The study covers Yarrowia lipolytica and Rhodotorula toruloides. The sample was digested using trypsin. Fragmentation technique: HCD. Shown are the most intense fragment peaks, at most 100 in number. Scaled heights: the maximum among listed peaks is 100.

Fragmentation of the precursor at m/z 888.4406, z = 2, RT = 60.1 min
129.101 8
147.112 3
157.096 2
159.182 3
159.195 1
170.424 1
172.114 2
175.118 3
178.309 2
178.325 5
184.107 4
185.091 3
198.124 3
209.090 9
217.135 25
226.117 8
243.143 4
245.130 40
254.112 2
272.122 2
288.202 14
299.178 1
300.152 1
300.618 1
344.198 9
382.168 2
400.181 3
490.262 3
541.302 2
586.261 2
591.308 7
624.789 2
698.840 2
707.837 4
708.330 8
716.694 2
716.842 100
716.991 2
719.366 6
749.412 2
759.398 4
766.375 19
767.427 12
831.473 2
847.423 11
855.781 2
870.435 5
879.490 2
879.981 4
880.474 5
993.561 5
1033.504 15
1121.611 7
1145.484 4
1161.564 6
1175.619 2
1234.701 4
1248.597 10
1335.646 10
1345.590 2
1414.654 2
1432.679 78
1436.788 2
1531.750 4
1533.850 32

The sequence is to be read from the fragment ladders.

Precursor at m/z 888.4406 and 2+, hence neutral mass 1774.867 Da.

From the C-terminus, the y series, with water plus one proton (19.018) as its origin:
y1 175.118: +156.100 = R
y2 288.202: +113.084 = L/I
y4 490.262: +202.060 = perhaps A + M, or D + S (order unknown)
y5 591.308: +101.046 = T
y6 719.366: +128.058 = Q
y7 847.423: +128.057 = Q
y8 1033.504: +186.081 = W
y9 1161.564: +128.060 = Q
y10 1248.597: +87.033 = S
y12 1432.679: +184.082 = perhaps P + S (order unknown)
y13 1531.750: +99.071 = V
MH+ - last y ion: 244.12 = perhaps F + P, or L/I + M (order unknown)

Start at 1.007 (a proton) and follow the b series from the N-terminus:
b2 245.130: +244.123 = perhaps F + P, or L/I + M (order unknown)
b3 344.198: +99.068 = V

What the steps support is (244.123 Da)V(184.082 Da)SQWQQT(202.060 Da)LR; they leave the rest open. I and L are not distinguished.

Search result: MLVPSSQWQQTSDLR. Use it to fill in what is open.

ML weighs 244.125, for the gap of 244.123.
PS weighs 184.085, for the gap of 184.082.
SD weighs 202.059, for the gap of 202.060.
Whole peptide: calculated 1774.867 Da, measured 1774.867.

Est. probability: 99%
Fragment ions: y1 = 175.118, y2 = 288.202, y4 = 490.262, y5 = 591.308, y6 = 719.366, y7 = 847.423, y8 = 1033.504, y9 = 1161.564, y10 = 1248.597, y12 = 1432.679, y12 2+ = 716.842, y13 = 1531.750, y13 2+ = 766.375, b2 = 245.130, b3 = 344.198, y12-H2O = 1414.654, y12-H2O 2+ = 707.837, y12-NH3 2+ = 708.330, a2 = 217.135, int(PS-CO) = 157.096, int(PS) = 185.091, int(PSS-H2O) = 254.112, int(PSS) = 272.122, int(PSSQ) = 400.181, int(PSSQW) = 586.261